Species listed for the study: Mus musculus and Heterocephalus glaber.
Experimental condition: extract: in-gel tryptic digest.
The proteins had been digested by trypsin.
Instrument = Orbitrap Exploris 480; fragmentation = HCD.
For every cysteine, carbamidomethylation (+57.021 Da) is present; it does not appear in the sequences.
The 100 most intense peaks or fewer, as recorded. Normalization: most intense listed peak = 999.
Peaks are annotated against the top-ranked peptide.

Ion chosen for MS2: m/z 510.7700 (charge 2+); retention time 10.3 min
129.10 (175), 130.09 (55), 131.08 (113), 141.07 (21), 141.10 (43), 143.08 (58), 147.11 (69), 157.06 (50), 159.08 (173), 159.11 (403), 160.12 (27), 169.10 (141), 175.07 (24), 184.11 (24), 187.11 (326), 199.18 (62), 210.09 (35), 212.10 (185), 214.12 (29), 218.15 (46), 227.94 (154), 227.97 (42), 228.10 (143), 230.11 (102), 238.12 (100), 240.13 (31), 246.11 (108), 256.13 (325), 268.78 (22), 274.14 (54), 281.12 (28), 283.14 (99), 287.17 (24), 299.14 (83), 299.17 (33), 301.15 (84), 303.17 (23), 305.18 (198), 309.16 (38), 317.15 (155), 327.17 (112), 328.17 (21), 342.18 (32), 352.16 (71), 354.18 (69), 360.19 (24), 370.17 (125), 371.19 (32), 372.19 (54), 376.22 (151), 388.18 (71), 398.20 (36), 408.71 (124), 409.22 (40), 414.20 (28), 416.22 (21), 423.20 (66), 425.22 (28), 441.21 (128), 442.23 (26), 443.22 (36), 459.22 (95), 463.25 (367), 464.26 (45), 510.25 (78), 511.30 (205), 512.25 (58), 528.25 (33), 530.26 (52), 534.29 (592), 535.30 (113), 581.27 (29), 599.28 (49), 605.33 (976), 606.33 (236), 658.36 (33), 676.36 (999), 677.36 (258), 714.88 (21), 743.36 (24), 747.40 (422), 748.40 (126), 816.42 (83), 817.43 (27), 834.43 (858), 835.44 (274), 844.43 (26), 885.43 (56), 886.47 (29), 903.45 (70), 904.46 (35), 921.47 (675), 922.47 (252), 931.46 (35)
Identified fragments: y8 = 676.36, y7 = 605.33, y10 = 834.43, y11 = 921.47, y6 = 534.29, y9 = 747.40, a2 = 159.11, y5 = 463.25, b2 = 187.11, b3-H2O = 256.13, y10 iso1 = 835.44, y8 iso1 = 677.36, y11 iso1 = 922.47, y7 iso1 = 606.33, y3 = 305.18, SAA-H2O internal = 212.10, y1-H2O = 129.10, SA internal = 159.08, SSAA internal = 317.15, y4 = 376.22, SSA-H2O internal = 228.10, b2-H2O = 169.10, y9 iso1 = 748.40, y10-H2O(2+) = 408.71, y6 iso1 = 535.30, SA-CO internal = 131.08, b4-H2O = 327.17, SSA internal = 246.11, SAA internal = 230.11, SAAA internal = 301.15, y10-H2O = 816.42, y11-H2O = 903.45, y1 = 147.11, AA internal = 143.08, y1-NH3 = 130.09, b3 = 274.14, SS-H2O internal = 157.06, y2 = 218.15, y5 iso1 = 464.26, y10-H2O(2+) iso1 = 409.22, b5-H2O = 398.20, y11-H2O iso1 = 904.46, y8-H2O = 658.36, AAA internal = 214.12, a2 iso1 = 160.12, y10-H2O iso1 = 817.43, SS internal = 175.07, y3-H2O = 287.17, b4-H2O iso1 = 328.17, b5 = 416.22, SA-H2O internal = 141.07
Ranked matches:
1) VSSAAAASASAK, near certain
Modifications: none
Molecular formula: C41H73N13O17
Theoretical neutral mass: 1019.5247 Da
Intensity explained: 81%
Source protein: Hydroxyacyl-coenzyme A dehydrogenase, mitochondrial (HADH, A0A0P6JGZ3)
Observed mass: 1019.525 Da